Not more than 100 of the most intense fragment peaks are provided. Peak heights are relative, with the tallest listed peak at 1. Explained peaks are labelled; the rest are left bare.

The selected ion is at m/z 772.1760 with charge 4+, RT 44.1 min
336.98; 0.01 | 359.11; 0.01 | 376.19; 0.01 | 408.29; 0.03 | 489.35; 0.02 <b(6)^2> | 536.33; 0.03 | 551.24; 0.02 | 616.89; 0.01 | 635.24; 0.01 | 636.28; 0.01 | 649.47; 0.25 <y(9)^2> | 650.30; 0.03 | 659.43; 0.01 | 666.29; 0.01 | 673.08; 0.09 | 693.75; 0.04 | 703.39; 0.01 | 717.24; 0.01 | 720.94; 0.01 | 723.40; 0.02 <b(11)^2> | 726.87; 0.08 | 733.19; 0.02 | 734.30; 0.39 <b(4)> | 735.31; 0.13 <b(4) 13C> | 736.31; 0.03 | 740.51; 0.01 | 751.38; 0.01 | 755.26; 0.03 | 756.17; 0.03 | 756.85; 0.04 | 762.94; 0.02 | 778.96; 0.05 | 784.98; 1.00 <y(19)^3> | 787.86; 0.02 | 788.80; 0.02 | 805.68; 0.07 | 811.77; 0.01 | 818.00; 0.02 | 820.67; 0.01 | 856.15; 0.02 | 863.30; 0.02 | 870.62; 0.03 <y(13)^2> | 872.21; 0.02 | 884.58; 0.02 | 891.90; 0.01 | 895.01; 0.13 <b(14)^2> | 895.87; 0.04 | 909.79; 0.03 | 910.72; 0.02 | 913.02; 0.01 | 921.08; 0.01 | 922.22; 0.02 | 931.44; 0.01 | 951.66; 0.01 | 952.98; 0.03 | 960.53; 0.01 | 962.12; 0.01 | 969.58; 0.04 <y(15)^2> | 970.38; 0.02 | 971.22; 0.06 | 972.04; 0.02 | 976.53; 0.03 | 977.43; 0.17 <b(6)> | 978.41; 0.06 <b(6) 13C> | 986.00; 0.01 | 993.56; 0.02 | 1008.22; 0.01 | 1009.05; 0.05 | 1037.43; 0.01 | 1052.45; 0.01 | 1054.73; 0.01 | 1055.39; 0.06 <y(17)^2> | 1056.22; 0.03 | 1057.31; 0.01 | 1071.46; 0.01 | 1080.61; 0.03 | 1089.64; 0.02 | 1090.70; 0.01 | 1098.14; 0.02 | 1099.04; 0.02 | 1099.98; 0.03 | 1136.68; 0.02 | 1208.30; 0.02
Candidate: [+229.1629]-EIFDSRGNPTVEVDLFTSK[+229.1629]GLFR, probability 99%
Mods: a TMT 6/10/11-plex tag on the N-terminus and a TMT 6/10/11-plex tag on K19 | Elemental formula: C134[13C]8H223N33[15N]2O41 | Precursor error: +3.2 ppm | Matched intensity: 59% | Protein match: Alpha-enolase (ENO1, P06733) | Position in protein: 10-32 | Protein's organism: Homo sapiens | Stretches of unproven order: E1-D4, S5-R6, G7-N8, P9-T10, E12-D14, L15-R23

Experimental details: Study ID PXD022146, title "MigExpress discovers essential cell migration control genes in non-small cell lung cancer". The sample was obtained from Homo sapiens. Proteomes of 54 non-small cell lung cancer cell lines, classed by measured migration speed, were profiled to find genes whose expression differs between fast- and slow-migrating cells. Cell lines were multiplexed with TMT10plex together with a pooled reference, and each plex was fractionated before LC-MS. Experimental condition: material: cultured cells (cell lysate); medium: RPMI with 10% FBS. Peptides were produced with trypsin as the protease. For these measurements the instrument was Orbitrap Fusion Lumos and fragmentation was done by CID. Fragments were measured at unit resolution, so match them within 0.5 m/z.